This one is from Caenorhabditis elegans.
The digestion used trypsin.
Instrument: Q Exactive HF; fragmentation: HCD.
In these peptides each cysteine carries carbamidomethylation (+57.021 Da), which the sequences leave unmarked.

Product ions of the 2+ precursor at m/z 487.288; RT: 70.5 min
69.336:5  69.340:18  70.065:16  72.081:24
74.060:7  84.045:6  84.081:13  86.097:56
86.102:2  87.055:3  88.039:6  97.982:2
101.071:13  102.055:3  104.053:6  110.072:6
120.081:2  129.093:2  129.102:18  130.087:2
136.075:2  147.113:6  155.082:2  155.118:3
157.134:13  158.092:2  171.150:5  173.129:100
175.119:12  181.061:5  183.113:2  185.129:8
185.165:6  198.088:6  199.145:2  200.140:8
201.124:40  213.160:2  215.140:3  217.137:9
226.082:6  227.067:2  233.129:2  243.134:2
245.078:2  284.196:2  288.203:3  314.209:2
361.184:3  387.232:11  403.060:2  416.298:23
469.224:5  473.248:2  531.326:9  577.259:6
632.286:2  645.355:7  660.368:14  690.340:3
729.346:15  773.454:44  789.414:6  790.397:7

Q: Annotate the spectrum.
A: a2 at 173.129, immonium L/I at 86.097, y6 at 773.454, b2 at 201.124, immonium V at 72.081, y3 at 416.298, y1-H2O at 129.102, y5 at 660.368, immonium K-NH3 at 84.081, y6++ at 387.232, y4 at 531.326, a1 at 74.060, y1 at 147.113, int VL-CO at 185.165, immonium D at 88.039, immonium E-H2O at 84.045, immonium E at 102.055, int LE-CO at 215.140, y1-NH3 at 130.087, int ED at 245.078, int LE at 243.134, b3 at 314.209, int VL at 213.160, b2-H2O at 183.113, int ED-H2O at 227.067

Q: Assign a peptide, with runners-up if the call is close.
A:
1. TVLEDIRK (99%)

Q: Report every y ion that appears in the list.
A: y1, y3, y4, y5 and y6.